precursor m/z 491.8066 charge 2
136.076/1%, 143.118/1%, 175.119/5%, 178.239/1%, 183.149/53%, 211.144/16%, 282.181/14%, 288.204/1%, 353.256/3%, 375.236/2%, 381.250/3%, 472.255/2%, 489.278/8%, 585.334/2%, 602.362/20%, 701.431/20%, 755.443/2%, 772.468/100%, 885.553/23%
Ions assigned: y1 = 175.119, y2 = 288.204, y3 = 375.236, y4 = 489.278, y5 = 602.362, y6 = 701.431, y7 = 772.468, y8 = 885.553, b2 = 211.144, b3 = 282.181, b4 = 381.250, y4-NH3 = 472.255, y5-NH3 = 585.334, y7-NH3 = 755.443, a2 = 183.149, a4 = 353.256
Interpretation: PIAVLNSLR
Assignment confidence: very strong, 99%
Calculated mass: 981.5971 Da; Mass error: +1.6 ppm; Cleavages seen: 8 of 8

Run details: The material is from Moorella thermoacetica ATCC 39073. Experimental condition: strain: ATCC 39073. Cleavage enzyme: trypsin. Mass spectrometer Orbitrap Fusion Lumos, fragmentation HCD.